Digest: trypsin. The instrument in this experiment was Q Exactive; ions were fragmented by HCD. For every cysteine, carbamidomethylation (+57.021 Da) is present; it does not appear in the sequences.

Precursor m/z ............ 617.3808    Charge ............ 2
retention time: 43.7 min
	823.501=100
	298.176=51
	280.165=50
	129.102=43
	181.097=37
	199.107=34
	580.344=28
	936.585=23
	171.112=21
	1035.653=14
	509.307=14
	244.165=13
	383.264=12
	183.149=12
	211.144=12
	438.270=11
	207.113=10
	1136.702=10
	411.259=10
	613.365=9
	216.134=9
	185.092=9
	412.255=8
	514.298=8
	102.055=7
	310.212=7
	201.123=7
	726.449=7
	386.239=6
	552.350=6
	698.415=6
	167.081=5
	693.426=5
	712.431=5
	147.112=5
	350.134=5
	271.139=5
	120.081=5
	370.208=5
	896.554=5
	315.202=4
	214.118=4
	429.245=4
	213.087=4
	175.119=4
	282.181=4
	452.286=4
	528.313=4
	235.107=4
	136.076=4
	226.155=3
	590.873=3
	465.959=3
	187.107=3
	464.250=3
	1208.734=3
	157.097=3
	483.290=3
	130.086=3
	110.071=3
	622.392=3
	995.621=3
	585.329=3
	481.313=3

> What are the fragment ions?
147.112 y1 +K
244.165 y2 +P
315.202 y3 +A
386.239 y4 +A
514.298 y5 +Q
613.365 y6 +V
726.449 y7 +L
823.501 y8 +P
412.255 y8^2+
936.585 y9 +L
1035.653 y10 +V
1136.702 y11 +T
199.107 b2 +PT
298.176 b3 +V
411.259 b4 +L
129.102 y1-18
130.086 y1-17
226.155 y2-18
181.097 b2-18
280.165 b3-18
171.112 a2
383.264 a4
183.149 internal-LP-28
201.123 internal-TV
211.144 internal-LP
271.139 internal-QAA
310.212 internal-VLP
370.208 internal-VQAA
438.270 internal-PLVQ
509.307 internal-PLVQA
580.344 internal-PLVQAA

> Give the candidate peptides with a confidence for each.
PTVLPLVQAAPK, almost certain

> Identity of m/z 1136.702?
At m/z 1136.702: y11, corresponding to the last 11 residues (TVLPLVQAAPK), charge 1+.